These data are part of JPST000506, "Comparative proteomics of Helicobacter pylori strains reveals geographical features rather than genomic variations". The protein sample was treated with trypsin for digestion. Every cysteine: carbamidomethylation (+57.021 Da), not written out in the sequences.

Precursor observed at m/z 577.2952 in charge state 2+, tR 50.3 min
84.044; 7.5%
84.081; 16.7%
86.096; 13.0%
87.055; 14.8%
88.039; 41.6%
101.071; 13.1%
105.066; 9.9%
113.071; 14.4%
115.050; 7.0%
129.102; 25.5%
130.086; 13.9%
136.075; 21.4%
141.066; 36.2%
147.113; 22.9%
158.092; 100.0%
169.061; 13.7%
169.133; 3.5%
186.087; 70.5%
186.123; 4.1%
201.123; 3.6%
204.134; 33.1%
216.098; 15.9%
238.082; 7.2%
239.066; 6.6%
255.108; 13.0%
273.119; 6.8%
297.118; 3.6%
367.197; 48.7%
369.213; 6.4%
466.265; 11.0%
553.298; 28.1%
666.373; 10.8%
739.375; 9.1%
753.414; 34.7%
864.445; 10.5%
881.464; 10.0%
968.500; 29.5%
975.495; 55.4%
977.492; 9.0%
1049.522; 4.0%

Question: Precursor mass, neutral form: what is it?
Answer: Multiplying (m/z − 1.00728) by 2 gives a neutral mass of 1152.576 Da.

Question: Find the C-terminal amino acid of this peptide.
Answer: K, lysine.

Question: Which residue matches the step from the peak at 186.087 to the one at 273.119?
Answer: It works out to 87.032, which fits serine (S) (residue mass 87.032).

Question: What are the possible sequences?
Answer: NASQSISVYGK (secure, 99%)

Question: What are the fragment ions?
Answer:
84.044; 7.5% imm Q-NH3
84.081; 16.7% imm K-NH3
86.096; 13.0% imm L/I
87.055; 14.8% a1
88.039; 41.6% ?
101.071; 13.1% imm Q
105.066; 9.9% ?
113.071; 14.4% ?
115.050; 7.0% ?
129.102; 25.5% y1-H2O
130.086; 13.9% y1-NH3
136.075; 21.4% imm Y
141.066; 36.2% ?
147.113; 22.9% y1
158.092; 100.0% a2
169.061; 13.7% b2-NH3
169.133; 3.5% ?
186.087; 70.5% b2
186.123; 4.1% y2-H2O
201.123; 3.6% SI internal
204.134; 33.1% y2
216.098; 15.9% SQ internal
238.082; 7.2% ?
239.066; 6.6% ?
255.108; 13.0% b3-H2O
273.119; 6.8% b3
297.118; 3.6% ?
367.197; 48.7% y3
369.213; 6.4% ?
466.265; 11.0% y4
553.298; 28.1% y5
666.373; 10.8% ?
739.375; 9.1% ?
753.414; 34.7% y7
864.445; 10.5% y8-NH3
881.464; 10.0% y8
968.500; 29.5% y9
975.495; 55.4% ?
977.492; 9.0% ?
1049.522; 4.0% ?

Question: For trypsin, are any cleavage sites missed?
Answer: No, none.

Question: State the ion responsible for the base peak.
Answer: mz=158.092; ion=a2; description=the first 2 residues (NA), charge 1+, minus CO

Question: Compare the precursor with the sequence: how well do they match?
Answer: The error is -1.4 ppm relative to the theoretical m/z of 577.2960.

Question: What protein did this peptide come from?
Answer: Glycolate oxidase subunit GlcD (glcD, A0AAE7P5E9, Helicobacter pylori), residues 326 to 336; the same sequence is also encoded elsewhere (other genes: 18).